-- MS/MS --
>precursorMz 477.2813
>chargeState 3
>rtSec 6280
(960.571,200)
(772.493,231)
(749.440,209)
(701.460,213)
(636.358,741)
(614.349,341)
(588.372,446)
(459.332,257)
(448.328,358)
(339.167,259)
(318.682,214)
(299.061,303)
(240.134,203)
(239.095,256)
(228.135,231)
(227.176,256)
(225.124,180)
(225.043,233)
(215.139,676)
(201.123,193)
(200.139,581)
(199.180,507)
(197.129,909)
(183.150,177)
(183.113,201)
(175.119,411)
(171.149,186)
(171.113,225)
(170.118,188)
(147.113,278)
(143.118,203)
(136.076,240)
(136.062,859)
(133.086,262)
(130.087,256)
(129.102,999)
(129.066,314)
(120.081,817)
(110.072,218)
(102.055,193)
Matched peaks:
| m/z | ion |
|---|---|
| 147.11 | y1 |
| 588.37 | y5 |
| 701.46 | y6 |
| 772.49 | y7 |
| 960.57 | y9 |
| 129.10 | y1-H2O |
| 130.09 | y1-NH3 |
| 225.12 | b2-H2O |
| 339.17 | b3-H2O |
| 102.06 | a1 |
| 215.14 | a2 |
Peptide matches:
  EINITSALAEKIK: probable, 90%
PTMs: none
Calculated mass: 1428.8188 Da
Precursor mass error: +2.3 ppm
Organism: Homo sapiens
Observed mass: 1428.822 Da

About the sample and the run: Material from Homo sapiens was analysed. The enzyme used for digestion was trypsin. The peptide ions were fragmented by HCD.